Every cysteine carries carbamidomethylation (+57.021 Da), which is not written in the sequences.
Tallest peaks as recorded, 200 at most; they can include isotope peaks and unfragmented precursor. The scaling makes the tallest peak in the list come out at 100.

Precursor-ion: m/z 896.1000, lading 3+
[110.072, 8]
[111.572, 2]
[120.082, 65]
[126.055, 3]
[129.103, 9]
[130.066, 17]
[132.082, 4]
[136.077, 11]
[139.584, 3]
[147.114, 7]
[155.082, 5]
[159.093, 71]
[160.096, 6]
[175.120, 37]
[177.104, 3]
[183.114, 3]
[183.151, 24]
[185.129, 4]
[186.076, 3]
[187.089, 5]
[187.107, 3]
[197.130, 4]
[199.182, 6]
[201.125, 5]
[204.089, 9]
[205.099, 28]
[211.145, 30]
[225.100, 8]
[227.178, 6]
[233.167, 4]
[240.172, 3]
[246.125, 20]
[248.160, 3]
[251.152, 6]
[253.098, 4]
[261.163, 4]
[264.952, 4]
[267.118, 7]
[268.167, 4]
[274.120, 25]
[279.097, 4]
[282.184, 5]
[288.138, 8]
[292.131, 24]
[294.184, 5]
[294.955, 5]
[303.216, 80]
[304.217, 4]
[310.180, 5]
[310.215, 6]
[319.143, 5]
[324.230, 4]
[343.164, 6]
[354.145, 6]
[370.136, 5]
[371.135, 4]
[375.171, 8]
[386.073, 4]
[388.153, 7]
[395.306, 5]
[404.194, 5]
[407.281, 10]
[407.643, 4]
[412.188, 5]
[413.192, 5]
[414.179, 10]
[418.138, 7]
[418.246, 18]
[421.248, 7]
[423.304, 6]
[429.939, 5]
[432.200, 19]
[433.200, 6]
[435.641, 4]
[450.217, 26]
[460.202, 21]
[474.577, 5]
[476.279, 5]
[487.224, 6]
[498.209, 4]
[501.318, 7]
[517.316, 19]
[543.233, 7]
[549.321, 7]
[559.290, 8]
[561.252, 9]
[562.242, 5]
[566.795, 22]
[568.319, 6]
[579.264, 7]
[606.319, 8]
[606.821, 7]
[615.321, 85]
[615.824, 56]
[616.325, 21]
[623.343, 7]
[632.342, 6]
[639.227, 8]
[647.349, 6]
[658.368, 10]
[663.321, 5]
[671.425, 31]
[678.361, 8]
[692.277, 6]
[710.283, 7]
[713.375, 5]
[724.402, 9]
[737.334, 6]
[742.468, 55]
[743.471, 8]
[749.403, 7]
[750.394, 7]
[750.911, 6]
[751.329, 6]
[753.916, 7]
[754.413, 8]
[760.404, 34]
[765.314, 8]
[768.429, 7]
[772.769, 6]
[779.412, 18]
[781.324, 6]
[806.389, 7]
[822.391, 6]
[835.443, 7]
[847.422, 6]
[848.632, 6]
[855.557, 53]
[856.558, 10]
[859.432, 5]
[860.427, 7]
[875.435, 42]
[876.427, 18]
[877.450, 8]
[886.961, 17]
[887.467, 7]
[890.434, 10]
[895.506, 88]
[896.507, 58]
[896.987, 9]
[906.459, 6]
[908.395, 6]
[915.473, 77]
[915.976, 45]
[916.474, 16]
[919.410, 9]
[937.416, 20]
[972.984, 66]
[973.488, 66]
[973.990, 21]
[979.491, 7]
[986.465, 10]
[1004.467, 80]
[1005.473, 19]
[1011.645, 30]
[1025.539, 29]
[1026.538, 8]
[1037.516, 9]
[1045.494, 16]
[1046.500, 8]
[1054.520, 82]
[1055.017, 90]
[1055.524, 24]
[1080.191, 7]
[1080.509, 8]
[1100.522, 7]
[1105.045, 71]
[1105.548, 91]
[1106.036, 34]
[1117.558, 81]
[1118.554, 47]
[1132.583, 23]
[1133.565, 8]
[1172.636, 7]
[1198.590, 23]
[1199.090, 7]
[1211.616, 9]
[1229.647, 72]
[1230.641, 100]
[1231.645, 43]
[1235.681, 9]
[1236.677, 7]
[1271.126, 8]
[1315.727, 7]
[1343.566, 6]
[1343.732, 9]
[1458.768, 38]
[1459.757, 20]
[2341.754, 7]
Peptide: FGSWTYDGSQVDIILEDQDVDKR (confidence 0.99)
Modifications: none
Chemical formula: C118H176N30O42
Mass error: +8.3 ppm
Bonds covered: 20 of 22
From protein: Neuronal acetylcholine receptor subunit alpha-5 (CHRNA5, P30532)
Measured neutral mass: 2685.278 Da
Fragment matches:
| m/z | ion |
|---|---|
| 120.082 | immonium F |
| 136.077 | immonium Y |
| 159.093 | immonium W |
| 160.096 | immonium W 13C |
| 175.120 | y1 |
| 177.104 | a2 |
| 187.089 | b2-H2O |
| 199.182 | internal-II-CO |
| 205.099 | b2 |
| 227.178 | internal-II |
| 274.120 | b3-H2O |
| 288.138 | internal-WT |
| 292.131 | b3 |
| 303.216 | y2 |
| 304.217 | y2 13C |
| 343.164 | internal-QVD |
| 375.171 | internal-SWT |
| 388.153 | internal-DGSQ |
| 418.246 | y3 |
| 460.202 | b4-H2O |
| 517.316 | y4 |
| 559.290 | y9^2 |
| 561.252 | b5-H2O |
| 579.264 | b5 |
| 615.321 | y5-NH3 |
| 616.325 | y5-NH3 13C |
| 632.342 | y5 |
| 760.404 | y6 |
| 779.412 | y13^2 |
| 875.435 | y7 |
| 886.961 | y15^2 |
| 887.467 | y15^2 13C |
| 890.434 | precursor-NH3^3 |
| 906.459 | y16-H2O^2 |
| 915.473 | y16^2 |
| 915.976 | y16^2 13C |
| 916.474 | y16^2 13C2 |
| 972.984 | y17^2 |
| 973.488 | y17^2 13C |
| 973.990 | y17^2 13C2 |
| 986.465 | y8-H2O |
| 1004.467 | y8 |
| 1005.473 | y8 13C |
| 1054.520 | y18^2 |
| 1055.017 | y18^2 13C |
| 1055.524 | y18^2 13C2 |
| 1100.522 | y9-NH3 |
| 1105.045 | y19^2 |
| 1105.548 | y19^2 13C |
| 1117.558 | y9 |
| 1118.554 | y9 13C |
| 1230.641 | y10 |
| 1231.645 | y10 13C |
| 1343.566 | b12 |
| 1343.732 | y11 |
| 1458.768 | y12 |

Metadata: Sample from Homo sapiens. Digestion of the proteins employed trypsin. Acquired with HCD fragmentation.